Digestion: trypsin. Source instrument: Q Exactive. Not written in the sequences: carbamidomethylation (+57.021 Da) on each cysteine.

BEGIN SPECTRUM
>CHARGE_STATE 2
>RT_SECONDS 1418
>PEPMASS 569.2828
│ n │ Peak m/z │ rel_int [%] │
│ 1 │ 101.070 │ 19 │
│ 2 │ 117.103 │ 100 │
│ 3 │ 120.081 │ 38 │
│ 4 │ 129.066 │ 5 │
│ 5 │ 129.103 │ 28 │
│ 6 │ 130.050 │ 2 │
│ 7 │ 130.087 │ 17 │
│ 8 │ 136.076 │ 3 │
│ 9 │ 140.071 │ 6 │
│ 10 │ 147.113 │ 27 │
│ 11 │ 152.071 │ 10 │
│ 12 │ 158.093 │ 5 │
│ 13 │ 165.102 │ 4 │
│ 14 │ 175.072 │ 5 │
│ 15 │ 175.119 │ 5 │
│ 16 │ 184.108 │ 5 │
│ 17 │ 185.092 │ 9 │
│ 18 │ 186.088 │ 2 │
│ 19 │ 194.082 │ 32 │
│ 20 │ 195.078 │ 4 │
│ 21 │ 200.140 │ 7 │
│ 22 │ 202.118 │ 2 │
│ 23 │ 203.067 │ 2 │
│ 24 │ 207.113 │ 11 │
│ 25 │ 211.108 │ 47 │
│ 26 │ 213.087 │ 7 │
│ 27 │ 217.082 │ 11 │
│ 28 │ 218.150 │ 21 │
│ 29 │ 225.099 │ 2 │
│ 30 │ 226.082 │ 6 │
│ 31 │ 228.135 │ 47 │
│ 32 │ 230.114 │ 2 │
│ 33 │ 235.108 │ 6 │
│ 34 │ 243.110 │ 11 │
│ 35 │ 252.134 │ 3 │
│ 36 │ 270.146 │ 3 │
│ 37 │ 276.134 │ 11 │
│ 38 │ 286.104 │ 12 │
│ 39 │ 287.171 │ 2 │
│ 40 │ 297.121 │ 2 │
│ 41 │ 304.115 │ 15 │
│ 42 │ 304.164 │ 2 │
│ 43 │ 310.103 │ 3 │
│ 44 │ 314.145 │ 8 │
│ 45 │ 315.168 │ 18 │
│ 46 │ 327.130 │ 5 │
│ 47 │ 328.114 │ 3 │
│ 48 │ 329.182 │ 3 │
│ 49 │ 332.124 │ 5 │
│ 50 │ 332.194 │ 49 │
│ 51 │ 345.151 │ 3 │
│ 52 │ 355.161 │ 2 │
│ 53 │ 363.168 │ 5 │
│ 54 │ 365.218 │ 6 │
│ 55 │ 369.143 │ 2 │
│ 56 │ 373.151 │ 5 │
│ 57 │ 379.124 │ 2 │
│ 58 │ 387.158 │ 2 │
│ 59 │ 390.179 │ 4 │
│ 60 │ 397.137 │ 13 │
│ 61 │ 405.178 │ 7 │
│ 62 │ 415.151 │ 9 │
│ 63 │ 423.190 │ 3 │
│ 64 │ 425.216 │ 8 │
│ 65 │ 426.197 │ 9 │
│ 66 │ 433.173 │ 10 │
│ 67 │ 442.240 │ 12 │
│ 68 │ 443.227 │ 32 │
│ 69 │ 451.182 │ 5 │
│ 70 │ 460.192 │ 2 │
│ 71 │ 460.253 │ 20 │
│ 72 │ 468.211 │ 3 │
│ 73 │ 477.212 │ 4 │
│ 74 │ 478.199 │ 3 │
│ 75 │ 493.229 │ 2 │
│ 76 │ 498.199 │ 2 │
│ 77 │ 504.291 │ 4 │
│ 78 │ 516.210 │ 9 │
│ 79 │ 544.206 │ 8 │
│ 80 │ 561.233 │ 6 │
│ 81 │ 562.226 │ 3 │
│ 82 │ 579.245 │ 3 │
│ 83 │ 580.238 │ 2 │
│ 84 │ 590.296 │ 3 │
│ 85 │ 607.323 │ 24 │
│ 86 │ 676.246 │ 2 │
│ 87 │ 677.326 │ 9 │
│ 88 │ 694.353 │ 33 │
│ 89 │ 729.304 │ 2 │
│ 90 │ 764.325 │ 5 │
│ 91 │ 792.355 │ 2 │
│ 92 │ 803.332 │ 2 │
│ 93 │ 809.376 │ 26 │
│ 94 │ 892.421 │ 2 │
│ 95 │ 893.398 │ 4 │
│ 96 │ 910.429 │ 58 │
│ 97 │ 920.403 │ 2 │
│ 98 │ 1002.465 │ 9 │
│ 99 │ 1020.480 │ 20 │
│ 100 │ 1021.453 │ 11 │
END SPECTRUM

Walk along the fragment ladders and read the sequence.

The precursor at m/z 569.2828 with charge 2+ has a neutral mass of 1136.551 Da.

y ions read from the C-terminal end; the starting point is water plus a proton (19.018):
y1 147.113: +128.095 = K
y2 218.150: +71.037 = A
y3 332.194: +114.044 = N
y4 460.253: +128.059 = Q
y5 607.323: +147.070 = F
y6 694.353: +87.030 = S
y7 809.376: +115.023 = D
y8 910.429: +101.053 = T
End of the y ladder to MH+: 227.13 = maybe A + R, or L/I + N, or Q + V; order not shown

The b series goes from the N-terminus, and its starting value is a proton (1.007):
b2 228.135: +227.128 = maybe A + R, or L/I + N, or Q + V; order not shown
b3 329.182: +101.047 = T

The steps fix [227.128]TDSFQNAK, where a mass stands for residues that they leave open.

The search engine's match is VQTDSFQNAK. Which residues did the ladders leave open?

Gap 227.128 -> VQ (227.127)
The peptide's calculated mass is 1136.546 Da.

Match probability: 99%
Marked peaks: y1 = 147.113, y2 = 218.150, y3 = 332.194, y4 = 460.253, y5 = 607.323, y5(2+) = 304.164, y6 = 694.353, y7 = 809.376, y8 = 910.429, b2 = 228.135, b3 = 329.182, y1-H2O = 129.103, y1-NH3 = 130.087, y3-NH3 = 315.168, y4-H2O = 442.240, y4-NH3 = 443.227, y5-NH3 = 590.296, y6-NH3 = 677.326, y7-NH3 = 792.355, y8-H2O = 892.421, y8-NH3 = 893.398, y9-H2O = 1020.480, y9-NH3 = 1021.453, b2-NH3 = 211.108, b4-H2O = 426.197, a2 = 200.140, internal NA-CO = 158.093, internal DS-CO = 175.072, internal NA = 186.088, internal QT-CO = 202.118, internal DS = 203.067, internal SF-CO = 207.113, internal TD = 217.082, internal QT = 230.114, internal SF = 235.108, internal QN = 243.110, internal FQ = 276.134, internal TDS-H2O = 286.104, internal TDS = 304.115, internal QNA = 314.145, internal SFQ = 363.168, internal FQN = 390.179, internal TDSF = 451.182, internal SFQN = 477.212, immonium Q = 101.070, immonium F = 120.081